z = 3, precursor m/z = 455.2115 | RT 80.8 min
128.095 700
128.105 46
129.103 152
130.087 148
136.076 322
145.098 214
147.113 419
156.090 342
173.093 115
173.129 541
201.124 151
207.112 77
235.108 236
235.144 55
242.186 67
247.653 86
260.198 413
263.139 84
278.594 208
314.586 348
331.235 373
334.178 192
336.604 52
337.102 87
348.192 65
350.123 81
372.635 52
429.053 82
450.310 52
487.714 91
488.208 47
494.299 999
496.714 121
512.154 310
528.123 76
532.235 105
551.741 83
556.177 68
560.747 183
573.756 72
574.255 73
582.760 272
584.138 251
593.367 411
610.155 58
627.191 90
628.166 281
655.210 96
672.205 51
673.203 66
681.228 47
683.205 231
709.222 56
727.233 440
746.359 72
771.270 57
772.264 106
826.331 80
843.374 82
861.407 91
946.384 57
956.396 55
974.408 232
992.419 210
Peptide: TVTAMDVVYALK + an iron(III) ion in place of three protons (+52.911 Da) (site open)
Posterior probability: 90%
Fragment matches: 129.103 -> y1-H2O+ | 130.087 -> y1-NH3+ | 136.076 -> imm Y | 147.113 -> y1+ | 173.129 -> a2+ | 201.124 -> b2+ | 242.186 -> y2-H2O+ | 247.653 -> y4++ | 260.198 -> y2+ | 331.235 -> y3+ | 334.178 -> internal VYA | 348.192 -> internal YAL | 494.299 -> y4+ | 593.367 -> y5+

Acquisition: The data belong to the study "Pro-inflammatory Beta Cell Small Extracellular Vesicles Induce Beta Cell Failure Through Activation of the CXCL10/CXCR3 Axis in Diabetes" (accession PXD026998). The sample was taken from Mus musculus. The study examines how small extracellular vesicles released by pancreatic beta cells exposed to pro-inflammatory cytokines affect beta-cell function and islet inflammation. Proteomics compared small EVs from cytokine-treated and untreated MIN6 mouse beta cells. Sample conditions: strain: MIN6; material: small extracellular vesicles from beta cells. The digestion used trypsin. Mass spectrometer Orbitrap Fusion Lumos, fragmentation HCD.